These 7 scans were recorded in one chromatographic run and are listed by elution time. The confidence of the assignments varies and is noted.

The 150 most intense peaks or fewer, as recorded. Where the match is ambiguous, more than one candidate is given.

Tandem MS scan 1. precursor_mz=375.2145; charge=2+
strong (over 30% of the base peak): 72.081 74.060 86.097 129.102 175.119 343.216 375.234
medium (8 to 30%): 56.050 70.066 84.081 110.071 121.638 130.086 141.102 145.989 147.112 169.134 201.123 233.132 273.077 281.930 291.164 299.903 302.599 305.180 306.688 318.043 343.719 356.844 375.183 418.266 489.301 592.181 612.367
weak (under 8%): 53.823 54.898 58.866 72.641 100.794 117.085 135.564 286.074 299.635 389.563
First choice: none found

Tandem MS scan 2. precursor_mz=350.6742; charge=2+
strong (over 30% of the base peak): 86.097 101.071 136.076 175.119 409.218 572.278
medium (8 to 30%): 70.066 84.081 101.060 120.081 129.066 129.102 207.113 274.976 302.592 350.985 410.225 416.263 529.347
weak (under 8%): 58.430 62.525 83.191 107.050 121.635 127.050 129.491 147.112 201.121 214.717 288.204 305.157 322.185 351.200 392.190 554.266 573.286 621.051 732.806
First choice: none found

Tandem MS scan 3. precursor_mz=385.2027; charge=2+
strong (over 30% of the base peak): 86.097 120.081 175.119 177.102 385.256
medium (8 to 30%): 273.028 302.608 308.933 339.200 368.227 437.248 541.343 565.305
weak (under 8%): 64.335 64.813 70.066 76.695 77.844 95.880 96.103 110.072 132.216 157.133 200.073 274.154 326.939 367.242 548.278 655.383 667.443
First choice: no confident match

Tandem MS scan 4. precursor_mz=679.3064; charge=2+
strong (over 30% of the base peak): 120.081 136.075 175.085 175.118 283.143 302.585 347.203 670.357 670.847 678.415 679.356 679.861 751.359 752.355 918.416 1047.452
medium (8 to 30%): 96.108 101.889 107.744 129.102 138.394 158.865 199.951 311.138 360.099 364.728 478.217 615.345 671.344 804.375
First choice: FYENGGDLDTAR
Probability: 0.90
Runners-up: none found
Molecular formula: C58H84N16O22; Calculated mass: 1356.5946 Da; Protein: Pre-mRNA-splicing factor SYF1 (ASPBRDRAFT_199311, A0A1L9U973); Organism: Aspergillus brasiliensis
Interpreted peaks:
Imm-F	120.081
Imm-Y	136.075
y1	175.118
a2	283.143
b2	311.138
y3	347.203
y8	804.375
y9	918.416
y10	1047.452

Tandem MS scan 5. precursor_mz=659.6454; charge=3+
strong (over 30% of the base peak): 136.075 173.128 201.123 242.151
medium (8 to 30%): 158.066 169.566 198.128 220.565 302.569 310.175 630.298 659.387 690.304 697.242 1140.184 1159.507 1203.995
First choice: GAIQDIGYDASEKGFDYK
Probability: 0.60
Runners-up: none found
Interpreted peaks:
Imm-Y	136.075
b3	242.151
y2	310.175
y12(2+)	690.304
y10	1159.507

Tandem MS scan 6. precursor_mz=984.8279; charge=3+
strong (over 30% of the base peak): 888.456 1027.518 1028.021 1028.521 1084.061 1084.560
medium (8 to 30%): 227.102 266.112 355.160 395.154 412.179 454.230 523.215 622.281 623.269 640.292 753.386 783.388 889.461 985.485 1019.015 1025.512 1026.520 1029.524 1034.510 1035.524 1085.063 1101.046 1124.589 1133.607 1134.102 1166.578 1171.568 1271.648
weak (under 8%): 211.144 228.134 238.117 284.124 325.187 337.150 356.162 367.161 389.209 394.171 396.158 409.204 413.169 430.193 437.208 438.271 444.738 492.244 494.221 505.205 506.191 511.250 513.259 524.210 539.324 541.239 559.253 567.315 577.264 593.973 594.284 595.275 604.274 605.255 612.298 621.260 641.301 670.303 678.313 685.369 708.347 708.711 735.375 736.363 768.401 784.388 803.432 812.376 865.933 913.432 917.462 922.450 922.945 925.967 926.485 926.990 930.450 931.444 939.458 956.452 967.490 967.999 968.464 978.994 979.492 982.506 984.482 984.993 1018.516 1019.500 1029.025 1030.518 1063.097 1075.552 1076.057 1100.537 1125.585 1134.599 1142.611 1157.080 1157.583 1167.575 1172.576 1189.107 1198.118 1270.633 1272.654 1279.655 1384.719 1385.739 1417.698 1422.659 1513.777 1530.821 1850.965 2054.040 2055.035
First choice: no peptide assigned

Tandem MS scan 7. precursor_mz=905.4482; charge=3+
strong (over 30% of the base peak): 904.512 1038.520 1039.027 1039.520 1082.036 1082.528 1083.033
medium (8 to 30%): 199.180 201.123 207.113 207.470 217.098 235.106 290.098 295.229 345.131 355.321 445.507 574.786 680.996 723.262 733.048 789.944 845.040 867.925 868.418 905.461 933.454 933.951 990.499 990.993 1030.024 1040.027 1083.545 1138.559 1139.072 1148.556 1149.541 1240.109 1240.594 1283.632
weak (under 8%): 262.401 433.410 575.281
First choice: VSFGVASNTADVDRFFDFATKTYR
Probability: 0.45
Runners-up: none found
Interpreted peaks:
y9(2+)	574.786
b21(2+)	1138.559
b12	1148.556

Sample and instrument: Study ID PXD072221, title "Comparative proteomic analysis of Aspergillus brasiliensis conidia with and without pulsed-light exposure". The sample was taken from Aspergillus brasiliensis CBS 101740. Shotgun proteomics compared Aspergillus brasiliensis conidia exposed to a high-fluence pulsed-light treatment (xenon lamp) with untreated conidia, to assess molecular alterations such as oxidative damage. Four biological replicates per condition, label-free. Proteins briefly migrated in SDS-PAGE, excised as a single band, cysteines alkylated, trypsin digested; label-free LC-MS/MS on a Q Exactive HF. Protein cleavage by trypsin. Mass spectrometer: Q Exactive HF.